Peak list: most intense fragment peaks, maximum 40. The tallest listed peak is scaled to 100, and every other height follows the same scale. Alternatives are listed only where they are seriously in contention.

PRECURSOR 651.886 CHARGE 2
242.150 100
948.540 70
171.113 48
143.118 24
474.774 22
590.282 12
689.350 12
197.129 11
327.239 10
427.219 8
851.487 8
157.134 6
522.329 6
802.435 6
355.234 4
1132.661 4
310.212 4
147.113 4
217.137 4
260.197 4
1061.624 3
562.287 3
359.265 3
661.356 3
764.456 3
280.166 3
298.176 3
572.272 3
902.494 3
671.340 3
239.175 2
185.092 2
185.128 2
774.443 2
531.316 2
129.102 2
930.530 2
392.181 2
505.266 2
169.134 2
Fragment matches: 147.113: y1 +K, 260.197: y2 +L, 359.265: y3 +V, 522.329: y4 +Y, 764.456: y6 +LE, 851.487: y7 +S, 948.540: y8 +P, 474.774: y8^2+, 1061.624: y9 +L, 531.316: y9^2+, 1132.661: y10 +A, 171.113: b2 +GL, 242.150: b3 +A, 355.234: b4 +L, 129.102: y1-H2O, 930.530: y8-H2O, 143.118: a2, 327.239: a4, 157.134: LA-CO internal, 185.092: PS internal, 185.128: LA internal, 280.166: LPS-H2O internal, 298.176: LPS internal, 392.181: EYV internal, 427.219: PSLE internal, 505.266: LEYV internal, 590.282: PSLEY internal, 689.350: PSLEYV internal
Top candidate: GLALPSLEYVLK 99%
Molecular formula: C62H103N13O17
Bonds covered: 9 of 11
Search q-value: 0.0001
Protein match: Glycine--tRNA ligase alpha subunit (glyQ, Q55716)
Residues the ladder does not order: G1-L2, L7-E8

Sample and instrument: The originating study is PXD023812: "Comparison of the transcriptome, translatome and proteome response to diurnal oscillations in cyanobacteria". Taxon: Synechocystis sp. PCC 6803 substr. GT-I. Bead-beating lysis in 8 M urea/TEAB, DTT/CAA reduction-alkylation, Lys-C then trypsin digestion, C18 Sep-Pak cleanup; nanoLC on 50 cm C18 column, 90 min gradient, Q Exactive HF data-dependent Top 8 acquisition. Experimental condition: strain: PCC 6803 substrain GT-I; material: cells; medium: BG-11; setting: turbidostat photobioreactor, artificial day-night light regime, 7% CO2. Proteins were subjected to digestion with trypsin. Acquired on Q Exactive HF with HCD.